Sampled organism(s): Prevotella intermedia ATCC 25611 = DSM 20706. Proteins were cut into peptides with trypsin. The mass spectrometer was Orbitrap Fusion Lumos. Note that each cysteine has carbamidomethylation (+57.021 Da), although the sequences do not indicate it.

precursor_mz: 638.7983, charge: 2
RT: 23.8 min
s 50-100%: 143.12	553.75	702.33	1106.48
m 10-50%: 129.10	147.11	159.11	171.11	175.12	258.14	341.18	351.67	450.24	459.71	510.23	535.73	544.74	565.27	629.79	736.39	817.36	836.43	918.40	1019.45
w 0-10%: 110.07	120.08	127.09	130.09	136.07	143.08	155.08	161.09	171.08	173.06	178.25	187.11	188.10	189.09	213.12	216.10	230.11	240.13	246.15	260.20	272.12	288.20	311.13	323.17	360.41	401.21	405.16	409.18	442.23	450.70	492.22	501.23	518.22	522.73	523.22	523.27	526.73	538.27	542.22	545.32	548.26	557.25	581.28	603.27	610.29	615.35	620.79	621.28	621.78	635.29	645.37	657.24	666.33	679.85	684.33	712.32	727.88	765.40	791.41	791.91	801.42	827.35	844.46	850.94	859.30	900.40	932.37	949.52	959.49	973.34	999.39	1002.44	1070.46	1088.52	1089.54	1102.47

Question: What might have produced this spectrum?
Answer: GISTTDHDGFAR
Estimated confidence: 0.99
Also possible: n/a

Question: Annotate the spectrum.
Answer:
110.07 → imm(H)
120.08 → imm(F)
143.12 → a2+
161.09 → internal ST-CO
171.08 → internal ST-H2O
171.11 → b2+
173.06 → internal DG
175.12 → y1+
189.09 → internal ST
240.13 → b3-H2O+
246.15 → y2+
258.14 → b3+
341.18 → b4-H2O+
351.67 → y6++
405.16 → internal STTD
409.18 → y7++
442.23 → b5-H2O+
450.24 → y4+
450.70 → y8-H2O++
459.71 → y8++
501.23 → y9-H2O++
510.23 → y9++
544.74 → y10-H2O++
553.75 → y10++
557.25 → b6-H2O+
565.27 → y5+
610.29 → y11++
629.79 → parent-H2O++
684.33 → a7+
702.33 → y6+
712.32 → b7+
817.36 → y7+
827.35 → b8+
900.40 → y8-H2O+
918.40 → y8+
1019.45 → y9+
1102.47 → b11+
1106.48 → y10+